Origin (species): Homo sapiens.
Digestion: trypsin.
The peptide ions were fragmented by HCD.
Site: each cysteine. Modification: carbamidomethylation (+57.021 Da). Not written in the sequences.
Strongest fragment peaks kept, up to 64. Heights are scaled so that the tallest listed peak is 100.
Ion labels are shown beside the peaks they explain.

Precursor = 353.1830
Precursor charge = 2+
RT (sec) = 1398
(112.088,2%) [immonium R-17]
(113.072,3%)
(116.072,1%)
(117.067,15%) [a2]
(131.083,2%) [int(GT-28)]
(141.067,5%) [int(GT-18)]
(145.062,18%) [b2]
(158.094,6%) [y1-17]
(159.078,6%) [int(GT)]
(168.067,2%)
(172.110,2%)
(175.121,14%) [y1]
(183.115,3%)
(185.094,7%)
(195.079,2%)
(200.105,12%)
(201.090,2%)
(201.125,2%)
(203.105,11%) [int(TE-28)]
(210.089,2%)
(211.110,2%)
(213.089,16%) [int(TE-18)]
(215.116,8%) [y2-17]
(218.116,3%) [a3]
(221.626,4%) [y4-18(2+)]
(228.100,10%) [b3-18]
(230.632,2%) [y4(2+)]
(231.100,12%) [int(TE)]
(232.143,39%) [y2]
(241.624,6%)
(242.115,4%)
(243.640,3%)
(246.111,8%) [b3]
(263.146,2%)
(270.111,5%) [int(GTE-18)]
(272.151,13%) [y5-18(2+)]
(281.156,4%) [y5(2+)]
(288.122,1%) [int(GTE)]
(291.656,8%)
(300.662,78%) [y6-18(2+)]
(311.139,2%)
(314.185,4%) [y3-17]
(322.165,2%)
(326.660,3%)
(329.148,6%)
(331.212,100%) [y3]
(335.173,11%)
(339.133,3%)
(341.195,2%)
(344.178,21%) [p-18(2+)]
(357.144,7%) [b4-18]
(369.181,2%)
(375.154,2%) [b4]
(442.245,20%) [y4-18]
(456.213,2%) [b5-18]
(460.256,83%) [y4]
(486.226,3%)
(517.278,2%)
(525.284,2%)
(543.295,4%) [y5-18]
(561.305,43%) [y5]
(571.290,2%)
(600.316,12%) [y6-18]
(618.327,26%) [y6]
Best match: SGTEVGR (prob. 99%)
Formula: C27H48N10O12; Monoisotopic mass: 704.3453 Da; Error: +8.7 ppm; Share of listed intensity explained: 85%; From protein: Cornulin (CRNN, Q9UBG3); Position in protein: 119-125; Precursor neutral mass: 704.351 Da